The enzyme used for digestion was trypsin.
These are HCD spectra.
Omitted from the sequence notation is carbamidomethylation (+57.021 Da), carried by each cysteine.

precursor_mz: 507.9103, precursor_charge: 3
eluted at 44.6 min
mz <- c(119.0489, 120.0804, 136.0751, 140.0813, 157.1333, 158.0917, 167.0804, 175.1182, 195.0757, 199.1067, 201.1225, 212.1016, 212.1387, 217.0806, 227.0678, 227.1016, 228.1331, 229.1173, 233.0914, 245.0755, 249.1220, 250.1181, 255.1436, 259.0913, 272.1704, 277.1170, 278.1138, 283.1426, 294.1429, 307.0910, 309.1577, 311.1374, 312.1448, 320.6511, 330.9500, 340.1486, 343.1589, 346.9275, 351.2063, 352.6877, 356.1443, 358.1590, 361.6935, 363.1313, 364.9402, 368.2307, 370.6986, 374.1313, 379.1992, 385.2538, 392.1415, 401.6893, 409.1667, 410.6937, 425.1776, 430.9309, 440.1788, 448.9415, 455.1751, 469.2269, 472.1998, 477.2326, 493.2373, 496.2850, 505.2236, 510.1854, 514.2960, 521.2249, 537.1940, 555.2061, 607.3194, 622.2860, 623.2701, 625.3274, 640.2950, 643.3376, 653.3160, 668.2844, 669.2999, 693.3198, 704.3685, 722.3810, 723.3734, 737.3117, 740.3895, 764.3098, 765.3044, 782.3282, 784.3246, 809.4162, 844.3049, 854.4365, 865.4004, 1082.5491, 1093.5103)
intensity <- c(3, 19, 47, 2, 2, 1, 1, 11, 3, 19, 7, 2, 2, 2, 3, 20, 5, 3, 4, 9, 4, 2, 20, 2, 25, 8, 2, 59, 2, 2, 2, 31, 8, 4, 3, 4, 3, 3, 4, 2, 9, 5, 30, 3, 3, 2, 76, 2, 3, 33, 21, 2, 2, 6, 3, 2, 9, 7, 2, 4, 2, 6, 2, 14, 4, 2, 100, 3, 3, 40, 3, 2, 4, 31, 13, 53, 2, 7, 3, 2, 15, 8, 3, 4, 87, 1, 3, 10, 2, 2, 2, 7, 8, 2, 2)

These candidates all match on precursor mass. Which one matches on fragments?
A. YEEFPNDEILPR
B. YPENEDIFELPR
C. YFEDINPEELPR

C = YFEDINPEELPR. b and y ions with a match: 3 for A, 4 for B and 14 for C.

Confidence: high, 99%
Fragment ions: 175.1182 [y1 +R], 272.1704 [y2 +P], 385.2538 [y3 +L], 514.2960 [y4 +E], 643.3376 [y5 +E], 740.3895 [y6 +P], 370.6986 [y6^2], 854.4365 [y7 +N], 1082.5491 [y9 +DI], 311.1374 [b2 +YF], 440.1788 [b3 +E], 555.2061 [b4 +D], 668.2844 [b5 +I], 782.3282 [b6 +N], 158.0917 [y1-NH3], 255.1436 [y2-NH3], 368.2307 [y3-NH3], 496.2850 [y4-H2O], 625.3274 [y5-H2O], 722.3810 [y6-H2O], 361.6935 [y6-H2O^2], 537.1940 [b4-H2O], 765.3044 [b6-NH3], 283.1426 [a2], 640.2950 [a5], 199.1067 [internal PE-CO], 201.1225 [internal DI-CO], 212.1016 [internal NP], 217.0806 [internal ED-CO], 227.1016 [internal PE], 228.1331 [internal IN], 229.1173 [internal DI], 245.0755 [internal ED], 249.1220 [internal FE-CO], 259.0913 [internal EE], 277.1170 [internal FE], 340.1486 [internal EDI-H2O], 343.1589 [internal DIN], 356.1443 [internal PEE], 358.1590 [internal EDI], 374.1313 [internal FED-H2O], 392.1415 [internal FED], 469.2269 [internal PEEL], 472.1998 [internal EDIN], 505.2236 [internal FEDI], 120.0804 [immonium F], 136.0751 [immonium Y]